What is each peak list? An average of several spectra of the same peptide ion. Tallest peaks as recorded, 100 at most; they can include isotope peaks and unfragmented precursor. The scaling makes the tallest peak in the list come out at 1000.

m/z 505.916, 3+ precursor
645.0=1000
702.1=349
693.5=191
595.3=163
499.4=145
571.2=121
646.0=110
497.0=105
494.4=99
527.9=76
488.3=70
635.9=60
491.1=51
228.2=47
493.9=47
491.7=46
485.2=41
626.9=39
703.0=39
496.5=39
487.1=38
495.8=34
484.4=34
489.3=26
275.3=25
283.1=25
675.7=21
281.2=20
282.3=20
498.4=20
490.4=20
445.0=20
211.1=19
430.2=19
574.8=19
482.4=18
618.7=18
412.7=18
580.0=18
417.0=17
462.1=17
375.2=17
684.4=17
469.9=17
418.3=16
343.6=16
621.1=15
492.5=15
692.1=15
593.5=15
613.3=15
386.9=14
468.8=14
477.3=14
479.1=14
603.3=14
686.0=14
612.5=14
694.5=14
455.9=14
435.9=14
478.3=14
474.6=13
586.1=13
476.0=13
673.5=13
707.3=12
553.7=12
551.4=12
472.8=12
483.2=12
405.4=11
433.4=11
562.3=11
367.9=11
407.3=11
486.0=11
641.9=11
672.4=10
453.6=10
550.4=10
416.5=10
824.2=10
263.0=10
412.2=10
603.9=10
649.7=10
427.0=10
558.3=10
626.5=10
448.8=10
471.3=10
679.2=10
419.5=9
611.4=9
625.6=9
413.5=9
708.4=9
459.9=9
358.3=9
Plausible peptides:
1) INFSTEGTEFDKK [0.99]
Formula: C67H102N16O24
Theoretical neutral mass: 1514.7253 Da
Explained intensity: 40%
Source protein: Putative general negative regulator of transcription C16C9.04c (SPAC16C9.04c, Q09818)
Residues: 421-433
Stretches of unproven order: T5-D11
Assignments: b2 (228.2); y2 (275.3); y9 2+ (527.9); y10 2+ (571.2); y11 2+ (645.0); y12 2+ (702.1)

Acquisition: The material is from Schizosaccharomyces pombe. Tandem mass spectra were obtained by CID. Fragments were measured at unit resolution, so match them within 0.5 m/z.